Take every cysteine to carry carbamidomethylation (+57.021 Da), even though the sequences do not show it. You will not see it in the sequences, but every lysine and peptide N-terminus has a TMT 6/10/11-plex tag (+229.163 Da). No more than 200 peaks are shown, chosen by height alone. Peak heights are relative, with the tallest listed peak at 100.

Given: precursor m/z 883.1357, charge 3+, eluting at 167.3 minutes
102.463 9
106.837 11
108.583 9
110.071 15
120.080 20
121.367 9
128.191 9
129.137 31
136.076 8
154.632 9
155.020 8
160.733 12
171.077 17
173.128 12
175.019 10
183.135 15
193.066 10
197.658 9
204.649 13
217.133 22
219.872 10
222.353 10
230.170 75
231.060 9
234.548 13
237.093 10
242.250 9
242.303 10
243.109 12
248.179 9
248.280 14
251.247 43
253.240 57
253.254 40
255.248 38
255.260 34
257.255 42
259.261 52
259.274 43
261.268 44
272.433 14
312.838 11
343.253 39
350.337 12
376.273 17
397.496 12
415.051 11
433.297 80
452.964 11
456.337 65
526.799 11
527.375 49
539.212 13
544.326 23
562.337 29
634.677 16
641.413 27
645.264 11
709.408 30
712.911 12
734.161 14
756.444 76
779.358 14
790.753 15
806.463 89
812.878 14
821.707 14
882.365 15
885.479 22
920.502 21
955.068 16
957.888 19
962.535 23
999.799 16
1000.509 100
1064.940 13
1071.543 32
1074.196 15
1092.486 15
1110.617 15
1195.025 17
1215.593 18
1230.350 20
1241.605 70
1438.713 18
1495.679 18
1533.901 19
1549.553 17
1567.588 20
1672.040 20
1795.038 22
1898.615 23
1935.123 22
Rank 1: LLANDEDATSLIQNNPFEGK
Conf.: 99%
Other contenders: none
Mods: only the fixed ones
Calculated mass: 2646.3907 Da
Explained intensity: 41%
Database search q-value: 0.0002
Precursor neutral mass: 2646.385 Da
Ions assigned: b7 1000.509 | y5 806.463 | y2 433.297 | b5 756.444 | whole tag 230.170 | b10-H2O 1241.605 | b2 456.337 | b3 527.375 | b1 343.253 | b8 1071.543 | reporter ion 129.137 | y4 709.408 | y3 562.337 | b4 641.413 | y3-H2O 544.326 | b6 885.479 | y6 920.502 | imm. F 120.080 | y1 376.273

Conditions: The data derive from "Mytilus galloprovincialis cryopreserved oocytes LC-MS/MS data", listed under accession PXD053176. Sample species: Mytilus galloprovincialis. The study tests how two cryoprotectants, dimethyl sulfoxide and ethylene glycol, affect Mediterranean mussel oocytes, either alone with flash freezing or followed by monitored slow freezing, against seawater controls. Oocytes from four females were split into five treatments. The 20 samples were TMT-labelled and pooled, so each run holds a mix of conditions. Sample conditions: material: oocytes; multiplexed conditions: seawater control, DMSO 1.5 M, ethylene glycol 1.5 M, each cryoprotectant with flash freezing or monitored slow freezing; fraction: 5. Proteins were digested with trypsin. Which instrument? LTQ Orbitrap Elite.